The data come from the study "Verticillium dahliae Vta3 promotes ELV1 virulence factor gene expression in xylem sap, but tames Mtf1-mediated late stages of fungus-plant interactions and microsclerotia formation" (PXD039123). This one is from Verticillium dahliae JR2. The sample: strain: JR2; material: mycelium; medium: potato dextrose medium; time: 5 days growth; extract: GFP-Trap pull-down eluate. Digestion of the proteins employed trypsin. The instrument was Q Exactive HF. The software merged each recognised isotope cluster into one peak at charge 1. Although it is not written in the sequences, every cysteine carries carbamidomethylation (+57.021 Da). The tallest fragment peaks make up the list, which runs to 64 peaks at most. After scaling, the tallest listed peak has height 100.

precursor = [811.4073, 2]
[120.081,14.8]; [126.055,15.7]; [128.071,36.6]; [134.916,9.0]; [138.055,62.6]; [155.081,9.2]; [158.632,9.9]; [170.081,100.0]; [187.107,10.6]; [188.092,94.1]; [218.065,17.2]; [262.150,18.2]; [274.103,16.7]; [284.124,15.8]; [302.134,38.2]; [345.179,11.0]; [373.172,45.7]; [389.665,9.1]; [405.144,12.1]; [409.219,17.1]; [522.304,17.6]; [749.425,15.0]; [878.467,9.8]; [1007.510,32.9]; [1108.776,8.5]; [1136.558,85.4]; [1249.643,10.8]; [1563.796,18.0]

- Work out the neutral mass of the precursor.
  1620.800 Da, obtained as 2 × (m/z − 1.00728).

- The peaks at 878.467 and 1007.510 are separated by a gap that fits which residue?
  The spacing comes out at 129.043. That corresponds to glutamate (E), residue mass 129.043.

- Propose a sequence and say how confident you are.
  VSDAIEEEQVLFSR
Confidence: almost certain, 99%

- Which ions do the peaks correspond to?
    262.150 y(2)
  409.219 y(3)
  522.304 y(4)
  749.425 y(6)
  878.467 y(7)
  1007.510 y(8)
  1136.558 y(9)
  1249.643 y(10)
  187.107 b(2)
  302.134 b(3)
  373.172 b(4)
  284.124 b(3)-H2O
  345.179 a(4)
  274.103 int SDA
  120.081 immonium F

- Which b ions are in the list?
  b2, b3 and b4.

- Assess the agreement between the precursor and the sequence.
  Against the calculated m/z of 811.4070, the error is +0.3 ppm.